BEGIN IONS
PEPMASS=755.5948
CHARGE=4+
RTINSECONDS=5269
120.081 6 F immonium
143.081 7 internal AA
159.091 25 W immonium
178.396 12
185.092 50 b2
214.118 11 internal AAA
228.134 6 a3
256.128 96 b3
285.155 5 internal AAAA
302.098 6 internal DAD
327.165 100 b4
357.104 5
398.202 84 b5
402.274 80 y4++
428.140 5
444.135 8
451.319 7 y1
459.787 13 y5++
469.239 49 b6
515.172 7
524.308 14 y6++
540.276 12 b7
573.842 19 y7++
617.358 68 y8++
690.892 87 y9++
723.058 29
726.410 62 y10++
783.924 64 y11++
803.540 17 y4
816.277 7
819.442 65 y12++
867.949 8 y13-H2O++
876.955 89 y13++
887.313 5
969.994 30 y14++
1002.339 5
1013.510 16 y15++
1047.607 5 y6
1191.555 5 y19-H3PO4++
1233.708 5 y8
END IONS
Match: [Acetyl]-AAAAAAAGDS[Phospho]DSWDADAFSVEDPVRK[TMTpro]
How sure: 0.95
Chemical formula: C120[13C]7H193N32[15N]2O49P
Share of listed intensity explained: 93%
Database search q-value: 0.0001
Protein's organism: Homo sapiens
Residues whose order the peaks leave open: A1-A2, G8-D11, P23-R25

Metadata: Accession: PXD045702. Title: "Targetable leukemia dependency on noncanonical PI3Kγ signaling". Source species: Homo sapiens. Conditions of this sample: extract: phosphopeptide enrichment (Fe-NTA). Cleaved with trypsin. The fragmentation method was HCD, and the measurements were made on Orbitrap Fusion Lumos.